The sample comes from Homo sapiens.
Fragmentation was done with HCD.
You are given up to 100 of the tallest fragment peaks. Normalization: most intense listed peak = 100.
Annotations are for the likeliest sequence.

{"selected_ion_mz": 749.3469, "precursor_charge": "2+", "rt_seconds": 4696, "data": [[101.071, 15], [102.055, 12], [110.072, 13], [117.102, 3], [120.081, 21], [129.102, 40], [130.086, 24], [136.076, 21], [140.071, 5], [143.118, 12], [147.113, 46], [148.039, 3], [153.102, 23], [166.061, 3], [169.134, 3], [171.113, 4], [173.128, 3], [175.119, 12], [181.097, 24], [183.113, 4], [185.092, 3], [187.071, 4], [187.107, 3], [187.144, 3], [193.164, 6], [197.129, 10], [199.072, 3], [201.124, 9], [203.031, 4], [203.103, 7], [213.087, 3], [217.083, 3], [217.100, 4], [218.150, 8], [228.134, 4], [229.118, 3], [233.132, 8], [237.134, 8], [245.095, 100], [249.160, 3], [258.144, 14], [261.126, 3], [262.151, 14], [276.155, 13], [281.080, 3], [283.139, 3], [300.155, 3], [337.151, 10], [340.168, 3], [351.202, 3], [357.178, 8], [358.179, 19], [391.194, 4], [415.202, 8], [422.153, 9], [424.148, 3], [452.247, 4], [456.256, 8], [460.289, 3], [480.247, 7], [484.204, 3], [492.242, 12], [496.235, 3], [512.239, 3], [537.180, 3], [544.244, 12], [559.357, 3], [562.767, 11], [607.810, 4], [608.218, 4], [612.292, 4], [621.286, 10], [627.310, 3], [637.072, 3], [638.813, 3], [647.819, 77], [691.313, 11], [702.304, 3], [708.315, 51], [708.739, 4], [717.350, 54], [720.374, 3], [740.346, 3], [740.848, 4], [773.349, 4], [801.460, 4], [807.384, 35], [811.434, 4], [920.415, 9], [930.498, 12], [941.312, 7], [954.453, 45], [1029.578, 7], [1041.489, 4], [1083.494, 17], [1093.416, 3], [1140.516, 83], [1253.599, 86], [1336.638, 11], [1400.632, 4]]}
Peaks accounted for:
* 175.12 = y1 +R
* 262.15 = y2 +S
* 391.19 = y3 +E
* 492.24 = y4 +T
* 621.29 = y5 +E
* 708.32 = y6 +S
* 807.38 = y7 +V
* 954.45 = y8 +F
* 1083.49 = y9 +E
* 1140.52 = y10 +G
* 1253.60 = y11 +L
* 627.31 = y11 2+
* 1400.63 = y12 +M[Oxidation]
* 245.10 = b2 +PM[Oxidation]
* 358.18 = b3 +L
* 415.20 = b4 +G
* 544.24 = b5 +E
* 691.31 = b6 +F
* 1336.64 = y12-CH4SO
* 181.10 = b2-CH4SO
* 340.17 = b3-H2O
* 351.20 = b4-CH4SO
* 480.25 = b5-CH4SO
* 217.10 = a2
* 717.35 = p-CH4SO 2+
* 740.35 = p-H2O 2+
* 143.12 = internal LG-CO
* 171.11 = internal LG
* 187.07 = internal GE
* 187.11 = internal VS
* 199.07 = internal SE-H2O
* 217.08 = internal SE
* 233.13 = internal M[Oxidation]L-CO
* 261.13 = internal M[Oxidation]L
* 300.16 = internal LGE
* 102.06 = imm. E
* 120.08 = imm. F
* 740.85 = p-H2O 2+ 13C
Best match: PM[Oxidation]LGEFVSETESR (confidence 99%)
Mods: oxidation on M2; Molecular formula: C63H100N16O24S; Calculated monoisotopic mass: 1496.6817 Da; Error: -1.6 ppm; Share of listed intensity explained: 57%; Taxon: Homo sapiens